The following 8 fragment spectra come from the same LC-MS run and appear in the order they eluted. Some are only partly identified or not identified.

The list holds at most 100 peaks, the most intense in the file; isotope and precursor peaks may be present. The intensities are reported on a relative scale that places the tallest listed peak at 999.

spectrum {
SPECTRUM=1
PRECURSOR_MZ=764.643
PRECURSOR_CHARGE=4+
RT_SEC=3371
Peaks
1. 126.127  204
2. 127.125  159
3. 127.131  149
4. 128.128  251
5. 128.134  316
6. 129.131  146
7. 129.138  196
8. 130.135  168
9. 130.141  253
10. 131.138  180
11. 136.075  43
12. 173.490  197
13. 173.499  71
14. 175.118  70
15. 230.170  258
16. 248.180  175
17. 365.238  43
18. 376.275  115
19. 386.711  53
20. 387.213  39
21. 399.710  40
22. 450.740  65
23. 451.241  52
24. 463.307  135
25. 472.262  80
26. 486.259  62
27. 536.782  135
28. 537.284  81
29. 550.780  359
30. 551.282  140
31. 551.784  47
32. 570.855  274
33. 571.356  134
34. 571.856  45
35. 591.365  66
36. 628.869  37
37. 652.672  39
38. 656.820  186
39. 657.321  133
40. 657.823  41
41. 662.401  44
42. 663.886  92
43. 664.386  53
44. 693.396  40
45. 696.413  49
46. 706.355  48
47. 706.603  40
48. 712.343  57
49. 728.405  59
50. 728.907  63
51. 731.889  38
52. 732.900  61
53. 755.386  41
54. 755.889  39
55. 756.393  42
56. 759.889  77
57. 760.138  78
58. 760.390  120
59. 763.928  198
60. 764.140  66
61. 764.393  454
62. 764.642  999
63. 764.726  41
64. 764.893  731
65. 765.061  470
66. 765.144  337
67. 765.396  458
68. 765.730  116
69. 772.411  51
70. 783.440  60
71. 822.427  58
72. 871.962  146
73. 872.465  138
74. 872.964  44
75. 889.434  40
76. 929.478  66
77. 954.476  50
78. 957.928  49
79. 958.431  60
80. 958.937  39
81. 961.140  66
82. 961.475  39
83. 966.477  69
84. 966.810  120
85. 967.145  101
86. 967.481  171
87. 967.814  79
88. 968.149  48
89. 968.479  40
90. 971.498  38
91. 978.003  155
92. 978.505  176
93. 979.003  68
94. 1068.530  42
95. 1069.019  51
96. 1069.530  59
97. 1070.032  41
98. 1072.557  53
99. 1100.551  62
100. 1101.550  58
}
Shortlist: none found

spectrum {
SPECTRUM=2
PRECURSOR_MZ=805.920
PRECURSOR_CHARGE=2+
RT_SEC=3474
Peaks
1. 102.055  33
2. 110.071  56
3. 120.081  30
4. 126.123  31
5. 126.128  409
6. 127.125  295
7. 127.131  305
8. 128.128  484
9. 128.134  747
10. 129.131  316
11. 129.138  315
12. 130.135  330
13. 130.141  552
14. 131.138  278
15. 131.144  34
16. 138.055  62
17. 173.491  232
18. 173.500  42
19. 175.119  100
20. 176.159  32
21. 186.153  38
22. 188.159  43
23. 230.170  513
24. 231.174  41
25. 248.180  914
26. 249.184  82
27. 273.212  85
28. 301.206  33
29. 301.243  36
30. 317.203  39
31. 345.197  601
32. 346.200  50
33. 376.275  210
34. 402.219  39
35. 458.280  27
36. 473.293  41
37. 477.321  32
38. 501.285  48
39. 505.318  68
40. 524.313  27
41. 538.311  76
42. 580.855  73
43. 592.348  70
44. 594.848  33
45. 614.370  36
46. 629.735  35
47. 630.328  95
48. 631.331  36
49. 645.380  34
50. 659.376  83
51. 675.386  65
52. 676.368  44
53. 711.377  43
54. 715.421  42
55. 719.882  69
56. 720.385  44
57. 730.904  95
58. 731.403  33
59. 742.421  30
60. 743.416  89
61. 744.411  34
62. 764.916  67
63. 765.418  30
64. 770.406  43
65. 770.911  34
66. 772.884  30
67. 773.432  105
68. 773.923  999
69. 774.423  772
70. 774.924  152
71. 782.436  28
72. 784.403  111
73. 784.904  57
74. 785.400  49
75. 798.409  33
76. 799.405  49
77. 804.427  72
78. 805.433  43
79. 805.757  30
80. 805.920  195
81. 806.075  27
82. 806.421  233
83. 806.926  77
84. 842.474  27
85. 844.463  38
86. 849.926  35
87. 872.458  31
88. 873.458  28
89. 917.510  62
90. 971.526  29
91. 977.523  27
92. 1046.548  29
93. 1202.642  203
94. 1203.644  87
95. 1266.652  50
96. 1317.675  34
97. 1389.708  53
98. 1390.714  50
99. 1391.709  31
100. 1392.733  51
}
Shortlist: unidentified

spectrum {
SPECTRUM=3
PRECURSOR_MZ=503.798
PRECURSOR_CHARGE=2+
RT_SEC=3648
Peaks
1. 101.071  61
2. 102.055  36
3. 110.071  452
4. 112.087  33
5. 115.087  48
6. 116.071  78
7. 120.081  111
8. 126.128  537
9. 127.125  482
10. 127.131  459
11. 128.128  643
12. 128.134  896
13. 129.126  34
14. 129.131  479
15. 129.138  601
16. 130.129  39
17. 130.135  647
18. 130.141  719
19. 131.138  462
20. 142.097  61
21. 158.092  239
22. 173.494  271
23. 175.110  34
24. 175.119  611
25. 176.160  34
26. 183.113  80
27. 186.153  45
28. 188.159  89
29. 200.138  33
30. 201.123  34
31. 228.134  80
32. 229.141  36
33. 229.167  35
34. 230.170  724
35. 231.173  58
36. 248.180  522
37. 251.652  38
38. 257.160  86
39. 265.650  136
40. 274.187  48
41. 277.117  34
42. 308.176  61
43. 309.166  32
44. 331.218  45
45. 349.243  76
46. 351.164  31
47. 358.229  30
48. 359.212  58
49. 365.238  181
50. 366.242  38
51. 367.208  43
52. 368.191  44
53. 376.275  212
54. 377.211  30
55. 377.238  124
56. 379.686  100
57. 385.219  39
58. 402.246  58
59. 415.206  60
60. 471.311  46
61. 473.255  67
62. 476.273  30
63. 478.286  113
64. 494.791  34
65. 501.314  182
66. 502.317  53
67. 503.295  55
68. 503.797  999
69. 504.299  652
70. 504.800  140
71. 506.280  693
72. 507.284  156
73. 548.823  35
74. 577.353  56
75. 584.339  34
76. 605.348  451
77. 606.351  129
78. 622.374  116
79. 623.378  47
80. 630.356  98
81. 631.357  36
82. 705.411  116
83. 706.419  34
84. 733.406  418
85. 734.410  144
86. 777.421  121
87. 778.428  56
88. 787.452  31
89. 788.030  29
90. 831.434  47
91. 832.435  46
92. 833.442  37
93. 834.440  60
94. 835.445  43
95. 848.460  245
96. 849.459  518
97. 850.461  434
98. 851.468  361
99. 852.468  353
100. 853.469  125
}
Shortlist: unidentified

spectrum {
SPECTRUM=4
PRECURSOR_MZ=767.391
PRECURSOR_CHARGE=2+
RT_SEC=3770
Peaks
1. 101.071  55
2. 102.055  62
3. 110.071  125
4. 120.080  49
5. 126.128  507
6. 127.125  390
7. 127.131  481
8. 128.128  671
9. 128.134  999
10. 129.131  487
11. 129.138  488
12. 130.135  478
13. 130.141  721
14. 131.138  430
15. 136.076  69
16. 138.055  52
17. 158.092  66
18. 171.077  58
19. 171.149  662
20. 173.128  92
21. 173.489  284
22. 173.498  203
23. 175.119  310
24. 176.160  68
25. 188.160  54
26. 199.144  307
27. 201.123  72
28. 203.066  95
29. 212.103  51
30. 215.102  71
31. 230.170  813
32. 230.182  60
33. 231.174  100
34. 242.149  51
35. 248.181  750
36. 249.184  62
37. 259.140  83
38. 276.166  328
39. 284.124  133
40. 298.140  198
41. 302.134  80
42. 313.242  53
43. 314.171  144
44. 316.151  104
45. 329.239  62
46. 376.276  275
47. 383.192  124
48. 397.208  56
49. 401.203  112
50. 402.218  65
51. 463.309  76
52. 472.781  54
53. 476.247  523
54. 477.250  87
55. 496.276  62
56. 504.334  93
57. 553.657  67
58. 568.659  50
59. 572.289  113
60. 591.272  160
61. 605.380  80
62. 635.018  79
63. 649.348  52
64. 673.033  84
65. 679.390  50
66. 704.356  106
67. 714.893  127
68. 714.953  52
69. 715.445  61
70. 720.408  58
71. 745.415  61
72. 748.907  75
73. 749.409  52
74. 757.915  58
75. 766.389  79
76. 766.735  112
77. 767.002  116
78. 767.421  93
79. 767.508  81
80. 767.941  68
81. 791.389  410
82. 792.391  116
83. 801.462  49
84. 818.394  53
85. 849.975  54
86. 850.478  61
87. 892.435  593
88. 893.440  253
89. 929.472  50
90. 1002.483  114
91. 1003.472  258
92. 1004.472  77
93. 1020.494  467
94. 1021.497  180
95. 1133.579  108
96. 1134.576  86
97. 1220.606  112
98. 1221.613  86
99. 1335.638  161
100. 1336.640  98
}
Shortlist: unknown

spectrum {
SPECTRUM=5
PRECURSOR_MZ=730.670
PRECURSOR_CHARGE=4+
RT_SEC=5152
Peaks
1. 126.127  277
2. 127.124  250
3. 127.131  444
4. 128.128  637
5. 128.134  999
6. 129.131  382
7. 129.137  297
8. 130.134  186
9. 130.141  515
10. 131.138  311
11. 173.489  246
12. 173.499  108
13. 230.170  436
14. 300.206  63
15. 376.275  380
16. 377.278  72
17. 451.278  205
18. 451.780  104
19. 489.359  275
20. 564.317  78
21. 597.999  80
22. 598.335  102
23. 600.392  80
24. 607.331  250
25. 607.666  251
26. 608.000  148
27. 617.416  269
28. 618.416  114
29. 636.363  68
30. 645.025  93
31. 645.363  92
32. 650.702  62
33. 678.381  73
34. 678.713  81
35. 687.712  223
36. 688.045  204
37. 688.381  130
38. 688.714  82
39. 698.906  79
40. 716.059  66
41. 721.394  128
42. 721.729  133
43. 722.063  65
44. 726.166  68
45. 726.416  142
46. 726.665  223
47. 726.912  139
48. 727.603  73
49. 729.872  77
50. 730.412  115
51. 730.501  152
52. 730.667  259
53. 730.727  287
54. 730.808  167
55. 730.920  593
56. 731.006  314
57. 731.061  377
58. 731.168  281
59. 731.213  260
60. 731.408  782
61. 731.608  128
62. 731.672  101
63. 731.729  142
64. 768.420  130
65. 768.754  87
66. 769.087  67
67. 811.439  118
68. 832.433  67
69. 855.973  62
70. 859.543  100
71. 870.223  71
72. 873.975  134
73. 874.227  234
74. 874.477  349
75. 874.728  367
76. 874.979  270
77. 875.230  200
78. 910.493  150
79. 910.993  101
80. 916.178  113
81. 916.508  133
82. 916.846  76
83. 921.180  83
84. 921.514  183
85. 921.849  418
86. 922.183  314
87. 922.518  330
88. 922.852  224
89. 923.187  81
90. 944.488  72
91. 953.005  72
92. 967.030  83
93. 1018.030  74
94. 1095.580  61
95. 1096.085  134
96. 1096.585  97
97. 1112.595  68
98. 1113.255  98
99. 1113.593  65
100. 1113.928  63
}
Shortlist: no peptide assigned

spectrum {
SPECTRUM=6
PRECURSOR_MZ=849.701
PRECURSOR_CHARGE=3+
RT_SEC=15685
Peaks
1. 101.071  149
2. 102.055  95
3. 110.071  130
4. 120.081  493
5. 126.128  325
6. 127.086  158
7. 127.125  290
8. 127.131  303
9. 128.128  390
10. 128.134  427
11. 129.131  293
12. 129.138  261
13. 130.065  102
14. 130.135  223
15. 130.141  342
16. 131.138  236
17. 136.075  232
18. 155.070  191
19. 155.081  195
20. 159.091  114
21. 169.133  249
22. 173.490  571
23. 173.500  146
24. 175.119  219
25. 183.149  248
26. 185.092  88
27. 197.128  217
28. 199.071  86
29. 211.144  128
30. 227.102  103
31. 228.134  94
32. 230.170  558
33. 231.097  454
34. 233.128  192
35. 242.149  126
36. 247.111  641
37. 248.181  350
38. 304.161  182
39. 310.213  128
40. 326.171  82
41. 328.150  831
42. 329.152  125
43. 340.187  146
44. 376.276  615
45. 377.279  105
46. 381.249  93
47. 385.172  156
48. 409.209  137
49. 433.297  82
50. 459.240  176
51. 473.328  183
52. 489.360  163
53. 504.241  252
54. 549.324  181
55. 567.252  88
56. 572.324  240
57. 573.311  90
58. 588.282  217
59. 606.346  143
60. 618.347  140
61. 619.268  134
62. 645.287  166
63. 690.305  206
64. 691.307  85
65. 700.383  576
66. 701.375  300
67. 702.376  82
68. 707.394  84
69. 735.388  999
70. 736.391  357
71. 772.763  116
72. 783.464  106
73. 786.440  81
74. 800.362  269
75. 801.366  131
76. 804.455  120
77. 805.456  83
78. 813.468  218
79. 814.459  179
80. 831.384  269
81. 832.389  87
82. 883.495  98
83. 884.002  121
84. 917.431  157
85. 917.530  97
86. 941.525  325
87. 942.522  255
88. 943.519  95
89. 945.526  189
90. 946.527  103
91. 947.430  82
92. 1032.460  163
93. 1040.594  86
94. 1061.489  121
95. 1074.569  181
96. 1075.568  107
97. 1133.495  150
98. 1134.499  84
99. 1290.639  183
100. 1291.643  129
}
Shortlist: no peptide assigned

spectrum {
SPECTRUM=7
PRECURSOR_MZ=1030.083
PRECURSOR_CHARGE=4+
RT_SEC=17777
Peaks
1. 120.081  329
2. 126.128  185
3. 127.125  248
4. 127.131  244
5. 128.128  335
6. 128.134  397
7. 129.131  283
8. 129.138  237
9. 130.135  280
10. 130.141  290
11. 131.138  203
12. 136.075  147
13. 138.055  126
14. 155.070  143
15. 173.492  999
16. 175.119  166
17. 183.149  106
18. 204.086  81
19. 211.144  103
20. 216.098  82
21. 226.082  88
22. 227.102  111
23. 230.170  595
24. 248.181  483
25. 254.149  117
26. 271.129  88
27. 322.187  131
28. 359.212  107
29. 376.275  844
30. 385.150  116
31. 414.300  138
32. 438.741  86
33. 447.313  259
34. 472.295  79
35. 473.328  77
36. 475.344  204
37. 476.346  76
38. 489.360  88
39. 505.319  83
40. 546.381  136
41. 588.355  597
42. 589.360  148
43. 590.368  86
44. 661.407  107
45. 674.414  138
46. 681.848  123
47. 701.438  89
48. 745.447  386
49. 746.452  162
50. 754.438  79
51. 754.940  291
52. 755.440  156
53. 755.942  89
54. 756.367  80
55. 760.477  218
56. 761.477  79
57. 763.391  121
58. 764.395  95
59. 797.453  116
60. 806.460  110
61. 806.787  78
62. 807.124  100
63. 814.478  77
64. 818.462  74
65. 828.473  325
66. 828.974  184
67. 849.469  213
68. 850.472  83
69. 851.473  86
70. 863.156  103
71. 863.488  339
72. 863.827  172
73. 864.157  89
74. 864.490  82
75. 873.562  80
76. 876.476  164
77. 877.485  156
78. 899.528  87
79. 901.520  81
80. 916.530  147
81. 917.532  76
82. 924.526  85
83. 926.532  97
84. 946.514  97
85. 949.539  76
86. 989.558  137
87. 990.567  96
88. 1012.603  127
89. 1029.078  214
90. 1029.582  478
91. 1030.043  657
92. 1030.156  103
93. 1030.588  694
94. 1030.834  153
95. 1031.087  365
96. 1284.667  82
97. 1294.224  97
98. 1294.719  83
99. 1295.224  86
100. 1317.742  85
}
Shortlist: no reliable match

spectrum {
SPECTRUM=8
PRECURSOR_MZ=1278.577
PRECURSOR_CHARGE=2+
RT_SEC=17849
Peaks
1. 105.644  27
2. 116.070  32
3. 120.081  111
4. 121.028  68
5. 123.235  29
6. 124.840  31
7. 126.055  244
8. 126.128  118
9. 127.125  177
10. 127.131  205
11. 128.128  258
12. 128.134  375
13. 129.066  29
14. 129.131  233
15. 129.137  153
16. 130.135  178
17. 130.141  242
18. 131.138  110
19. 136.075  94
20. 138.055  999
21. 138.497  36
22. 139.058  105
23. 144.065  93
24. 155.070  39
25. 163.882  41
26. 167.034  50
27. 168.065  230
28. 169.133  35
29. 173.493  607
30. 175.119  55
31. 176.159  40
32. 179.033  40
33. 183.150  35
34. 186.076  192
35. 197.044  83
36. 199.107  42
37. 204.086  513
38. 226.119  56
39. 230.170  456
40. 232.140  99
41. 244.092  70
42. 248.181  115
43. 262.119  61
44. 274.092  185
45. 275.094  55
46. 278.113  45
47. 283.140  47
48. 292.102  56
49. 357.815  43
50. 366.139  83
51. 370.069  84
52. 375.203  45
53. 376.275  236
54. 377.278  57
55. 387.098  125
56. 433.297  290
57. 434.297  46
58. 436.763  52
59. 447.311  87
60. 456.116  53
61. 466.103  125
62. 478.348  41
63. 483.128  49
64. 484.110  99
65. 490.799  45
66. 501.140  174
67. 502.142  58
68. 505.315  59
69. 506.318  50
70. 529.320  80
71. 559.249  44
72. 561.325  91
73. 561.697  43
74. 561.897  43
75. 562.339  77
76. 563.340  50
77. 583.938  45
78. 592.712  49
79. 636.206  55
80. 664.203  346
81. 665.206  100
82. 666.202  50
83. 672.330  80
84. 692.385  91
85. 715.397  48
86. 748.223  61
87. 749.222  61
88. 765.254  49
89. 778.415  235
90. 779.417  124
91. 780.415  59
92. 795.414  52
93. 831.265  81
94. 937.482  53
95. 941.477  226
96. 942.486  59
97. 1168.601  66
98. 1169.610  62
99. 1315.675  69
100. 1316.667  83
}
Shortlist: no confident match

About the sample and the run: The sample derives from Sus scrofa domesticus. Myocardial proteins were digested with trypsin on 30K filters and labelled with TMT10plex. Peptides were separated on a 50 cm C18 nano-column with a 300 min gradient and analysed on an Orbitrap Fusion by DDA with HCD fragmentation. Recorded for this sample: strain: Large White; material: myocardial tissue. Protein digestion was performed with trypsin. Spectra were recorded on Orbitrap Fusion using HCD fragmentation.